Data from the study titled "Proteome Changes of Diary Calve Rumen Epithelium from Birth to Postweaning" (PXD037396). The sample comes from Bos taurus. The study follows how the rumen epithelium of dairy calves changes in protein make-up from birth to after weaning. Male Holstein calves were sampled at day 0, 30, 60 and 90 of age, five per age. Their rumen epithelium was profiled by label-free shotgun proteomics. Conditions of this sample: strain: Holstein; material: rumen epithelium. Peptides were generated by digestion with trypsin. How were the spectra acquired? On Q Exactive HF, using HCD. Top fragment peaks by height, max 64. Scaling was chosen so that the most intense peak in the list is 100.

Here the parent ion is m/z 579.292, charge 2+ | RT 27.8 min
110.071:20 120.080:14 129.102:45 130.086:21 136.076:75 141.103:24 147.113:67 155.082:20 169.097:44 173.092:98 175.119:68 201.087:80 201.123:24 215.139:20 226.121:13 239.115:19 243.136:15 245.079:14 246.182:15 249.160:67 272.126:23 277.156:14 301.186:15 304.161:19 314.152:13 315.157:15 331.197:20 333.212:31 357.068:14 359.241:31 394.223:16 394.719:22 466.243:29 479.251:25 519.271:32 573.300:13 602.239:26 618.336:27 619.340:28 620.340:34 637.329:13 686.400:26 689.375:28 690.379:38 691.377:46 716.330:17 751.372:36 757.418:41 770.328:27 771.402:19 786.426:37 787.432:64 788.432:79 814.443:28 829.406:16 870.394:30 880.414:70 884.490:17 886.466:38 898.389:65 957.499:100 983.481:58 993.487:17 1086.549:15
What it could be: not identified
Precursor neutral mass: 1156.569 Da